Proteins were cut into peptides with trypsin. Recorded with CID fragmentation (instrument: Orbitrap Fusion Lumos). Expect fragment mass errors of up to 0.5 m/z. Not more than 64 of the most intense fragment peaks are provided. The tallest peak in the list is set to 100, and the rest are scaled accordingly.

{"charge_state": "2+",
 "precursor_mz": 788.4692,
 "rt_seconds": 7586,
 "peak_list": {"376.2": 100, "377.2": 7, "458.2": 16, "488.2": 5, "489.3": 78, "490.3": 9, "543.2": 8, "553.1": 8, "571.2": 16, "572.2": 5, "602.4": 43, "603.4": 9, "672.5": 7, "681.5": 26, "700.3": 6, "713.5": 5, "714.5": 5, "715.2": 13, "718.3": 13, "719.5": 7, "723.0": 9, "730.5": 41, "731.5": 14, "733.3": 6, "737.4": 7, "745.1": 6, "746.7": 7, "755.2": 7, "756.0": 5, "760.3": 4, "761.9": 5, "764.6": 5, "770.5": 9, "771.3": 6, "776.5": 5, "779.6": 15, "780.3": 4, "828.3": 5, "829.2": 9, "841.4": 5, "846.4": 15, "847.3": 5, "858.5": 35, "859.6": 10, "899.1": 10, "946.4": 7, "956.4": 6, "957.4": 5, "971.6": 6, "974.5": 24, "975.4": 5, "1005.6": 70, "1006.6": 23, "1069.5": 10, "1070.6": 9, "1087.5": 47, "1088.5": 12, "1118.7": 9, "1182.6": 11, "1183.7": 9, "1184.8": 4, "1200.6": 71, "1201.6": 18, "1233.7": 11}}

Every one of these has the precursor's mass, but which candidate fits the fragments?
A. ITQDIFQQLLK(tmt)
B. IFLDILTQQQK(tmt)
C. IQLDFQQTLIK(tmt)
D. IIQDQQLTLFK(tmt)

It's A: ITQDIFQQLLK(tmt). Compare the matched b and y ions: 16 for A, 10 for B, 8 for C and 5 for D.

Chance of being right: 99%
Fragment assignments: 376.2 = y1; 489.3 = y2; 602.4 = y3; 730.5 = y4; 858.5 = y5; 1005.6 = y6; 1118.7 = y7; 1233.7 = y8; 681.5 = y9++; 458.2 = b4; 571.2 = b5; 718.3 = b6; 846.4 = b7; 974.5 = b8; 1087.5 = b9; 1200.6 = b10; 713.5 = y4-NH3; 841.4 = y5-NH3; 723.0 = y10-H2O++; 700.3 = b6-H2O; 828.3 = b7-H2O; 956.4 = b8-H2O; 1069.5 = b9-H2O; 1182.6 = b10-H2O; 779.6 = parent-H2O++; 377.2 = y1 13C; 490.3 = y2 13C; 572.2 = b5 13C; 603.4 = y3 13C; 719.5 = b6 13C; 731.5 = y4 13C; 847.3 = b7 13C; 859.6 = y5 13C; 975.4 = b8 13C; 1006.6 = y6 13C; 1088.5 = b9 13C; 1183.7 = b10-H2O 13C; 1201.6 = b10 13C